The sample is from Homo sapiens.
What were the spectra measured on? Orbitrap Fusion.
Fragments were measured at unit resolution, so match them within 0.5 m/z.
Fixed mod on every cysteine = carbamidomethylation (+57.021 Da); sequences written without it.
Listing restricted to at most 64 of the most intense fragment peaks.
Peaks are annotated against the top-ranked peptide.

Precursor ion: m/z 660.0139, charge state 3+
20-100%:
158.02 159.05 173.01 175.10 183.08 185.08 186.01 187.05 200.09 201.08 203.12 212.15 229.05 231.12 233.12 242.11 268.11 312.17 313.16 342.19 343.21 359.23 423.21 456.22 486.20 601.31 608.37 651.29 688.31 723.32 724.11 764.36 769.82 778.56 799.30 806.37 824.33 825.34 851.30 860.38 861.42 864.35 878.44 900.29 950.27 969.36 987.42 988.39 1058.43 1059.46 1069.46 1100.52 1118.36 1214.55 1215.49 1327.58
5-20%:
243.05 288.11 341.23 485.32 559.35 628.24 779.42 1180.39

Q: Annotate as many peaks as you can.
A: {"y8": 987.42, "y7": 824.33, "y10": 1214.55, "y8 isotope": 988.39, "y13++": 778.56, "b6": 651.29, "b7": 764.36, "b8": 878.44, "y10 isotope": 1215.49, "y6": 723.32, "b4": 423.21, "y7 isotope": 825.34, "y7-H2O": 806.37, "y9": 1100.52, "y5": 608.37, "y3": 313.16, "y13-NH3++ or y13-H2O++": 769.82, "y2": 212.15, "y11": 1327.58, "b8-H2O": 860.38, "y8-H2O++": 485.32, "b11++": 628.24}

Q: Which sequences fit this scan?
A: K[Label:13C(6)15N(2)]TGQPMINLYTDR[Label:13C(6)15N(4)]ETGK[Label:13C(6)15N(2)], 99%

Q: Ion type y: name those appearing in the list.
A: y2, y3, y5, y6, y7, y8, y9, y10, y11 and y13.

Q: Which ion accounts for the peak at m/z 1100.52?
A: Identity of m/z 1100.52: y9 - the last 9 residues (LYTDRETGK), charge 1+.